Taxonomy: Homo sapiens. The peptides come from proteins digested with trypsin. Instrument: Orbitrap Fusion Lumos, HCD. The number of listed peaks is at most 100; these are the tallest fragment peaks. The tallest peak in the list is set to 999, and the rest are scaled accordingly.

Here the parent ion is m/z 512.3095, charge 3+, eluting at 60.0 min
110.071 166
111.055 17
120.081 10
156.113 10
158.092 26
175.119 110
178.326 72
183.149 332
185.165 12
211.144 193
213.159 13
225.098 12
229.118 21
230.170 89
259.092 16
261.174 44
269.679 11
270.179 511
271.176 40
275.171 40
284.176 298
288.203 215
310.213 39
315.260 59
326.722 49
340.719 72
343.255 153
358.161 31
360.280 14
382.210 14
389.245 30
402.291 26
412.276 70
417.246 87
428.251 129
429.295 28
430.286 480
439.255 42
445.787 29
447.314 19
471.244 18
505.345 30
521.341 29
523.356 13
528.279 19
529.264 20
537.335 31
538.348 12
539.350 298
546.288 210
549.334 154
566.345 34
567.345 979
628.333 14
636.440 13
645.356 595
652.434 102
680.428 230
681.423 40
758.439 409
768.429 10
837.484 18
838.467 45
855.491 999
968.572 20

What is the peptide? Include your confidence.
* (tmt)-ISHLPLVEELR [0.99]

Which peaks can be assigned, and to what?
[(175.119, "y1"), (288.203, "y2"), (417.246, "y3"), (546.288, "y4"), (645.356, "y5"), (758.439, "y6"), (855.491, "y7"), (428.251, "y7++"), (968.572, "y8"), (343.255, "b1"), (430.286, "b2"), (567.345, "b3"), (284.176, "b3++"), (680.428, "b4"), (340.719, "b4++"), (389.245, "b5++"), (445.787, "b6++"), (158.092, "y1-NH3"), (271.176, "y2-NH3"), (528.279, "y4-H2O"), (529.264, "y4-NH3"), (628.333, "y5-NH3"), (837.484, "y7-H2O"), (838.467, "y7-NH3"), (412.276, "b2-H2O"), (549.334, "b3-H2O"), (275.171, "b3-H2O++"), (315.260, "a1"), (402.291, "a2"), (539.350, "a3"), (652.434, "a4"), (183.149, "int LP-CO"), (185.165, "int LV-CO"), (211.144, "int LP"), (213.159, "int LV"), (225.098, "int SH"), (229.118, "int VE"), (259.092, "int EE"), (310.213, "int PLV"), (358.161, "int VEE"), (439.255, "int PLVE"), (471.244, "int LVEE"), (110.071, "imm. H"), (230.170, "intact tag")]

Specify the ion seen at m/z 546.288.
At m/z 546.288 the ion is y4, which denotes the last 4 residues (EELR), charge 1+.

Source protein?
DNA replication licensing factor MCM2 (MCM2, P49736), residues 285 to 295.